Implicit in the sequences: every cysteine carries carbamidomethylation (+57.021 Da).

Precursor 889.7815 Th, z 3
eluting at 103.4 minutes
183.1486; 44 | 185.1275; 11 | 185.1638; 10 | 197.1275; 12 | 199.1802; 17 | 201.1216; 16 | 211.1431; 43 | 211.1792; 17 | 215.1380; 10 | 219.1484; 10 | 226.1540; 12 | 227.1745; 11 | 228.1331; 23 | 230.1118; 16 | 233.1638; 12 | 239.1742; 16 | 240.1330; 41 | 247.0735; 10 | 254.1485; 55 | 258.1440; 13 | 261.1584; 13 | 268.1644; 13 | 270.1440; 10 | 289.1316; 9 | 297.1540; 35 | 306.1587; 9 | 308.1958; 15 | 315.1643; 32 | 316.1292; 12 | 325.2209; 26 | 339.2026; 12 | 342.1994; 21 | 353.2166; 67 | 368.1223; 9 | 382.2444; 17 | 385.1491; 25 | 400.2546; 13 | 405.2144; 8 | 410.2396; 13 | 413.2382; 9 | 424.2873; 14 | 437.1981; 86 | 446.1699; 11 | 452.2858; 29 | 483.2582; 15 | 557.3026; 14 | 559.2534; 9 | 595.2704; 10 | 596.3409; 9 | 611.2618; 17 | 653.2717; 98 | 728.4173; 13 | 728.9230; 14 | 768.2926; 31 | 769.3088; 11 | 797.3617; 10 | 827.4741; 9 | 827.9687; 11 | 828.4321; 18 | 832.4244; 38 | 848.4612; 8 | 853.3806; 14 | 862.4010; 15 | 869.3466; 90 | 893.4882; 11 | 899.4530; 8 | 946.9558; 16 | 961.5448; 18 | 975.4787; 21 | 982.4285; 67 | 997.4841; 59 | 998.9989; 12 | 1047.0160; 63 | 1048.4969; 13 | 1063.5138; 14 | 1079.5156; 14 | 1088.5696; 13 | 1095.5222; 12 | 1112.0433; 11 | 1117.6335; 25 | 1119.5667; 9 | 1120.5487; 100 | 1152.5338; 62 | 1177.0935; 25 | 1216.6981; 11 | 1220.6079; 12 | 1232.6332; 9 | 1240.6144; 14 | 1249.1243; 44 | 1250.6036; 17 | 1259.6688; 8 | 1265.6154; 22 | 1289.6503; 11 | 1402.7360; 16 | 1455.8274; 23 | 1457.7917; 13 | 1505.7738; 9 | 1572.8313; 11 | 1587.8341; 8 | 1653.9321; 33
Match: GIGSLFVTNDREIIGILTDTDMMR
Probability correct: 99%
Next best: none in contention
Modified residues: none
Elemental formula: C114H191N31O38S2
Theoretical neutral mass: 2666.3408 Da
Intensity explained: 53%
Bonds covered: 18 of 23
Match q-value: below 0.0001
From protein: CBS domain-containing protein (NITMOv2_1775, A0A0K2GB69)
Position in protein: 34-57
Protein's organism: Nitrospira moscoviensis
Measured neutral mass: 2666.323 Da
Residues whose order the peaks leave open: G1-I2, N9-D10, R11-E12, T20-D21, M23-R24
Matched peaks: 197.1275 int(LT-H2O), 201.1216 int(SL), 215.1380 int(LT), 228.1331 b3, 233.1638 int(LF-CO), 240.1330 int(IGS-H2O), 247.0735 int(DM), 258.1440 int(IGS), 261.1584 int(LF), 289.1316 y2-NH3, 297.1540 b4-H2O, 306.1587 y2, 315.1643 b4, 405.2144 int(GSLF), 410.2396 b5-H2O, 413.2382 int(EIIG), 437.1981 y3, 557.3026 b6-H2O, 653.2717 y5, 768.2926 y6, 832.4244 y14++, 869.3466 y7, 946.9558 y16++, 982.4285 y8, 997.4841 y17++, 1047.0160 y18++, 1095.5222 y9, 1112.0433 y19-NH3++, 1120.5487 y19++, 1152.5338 y10, 1177.0935 y20++, 1220.6079 y21++, 1240.6144 y22-NH3++, 1249.1243 y22++, 1265.6154 y11, 1289.6503 b12, 1402.7360 b13, 1572.8313 b15
Probably mixed in: LIDMAGAPIMPTPAAVGVIMETIAKR (3+), giving 227.1745 b2, 342.1994 b3, 848.4612 y7, 961.5448 y8, 1117.6335 y10, 1216.6981 y11, 1455.8274 y14, 1653.9321 y16

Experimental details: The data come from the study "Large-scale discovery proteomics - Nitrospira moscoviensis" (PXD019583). The sample under study is from Nitrospira moscoviensis. Recorded for this sample: run type: fraction series; strain: M-1; genome: NZ_CP011801.1; material: cells; medium: NOB mineral salts medium with nitrite; setting: membrane bioreactor, steady state; extract: soluble protein fraction, high pH reversed-phase fractionated; fraction: high pH fraction 8. Proteolytic enzyme: trypsin. The measurements were made on Q Exactive.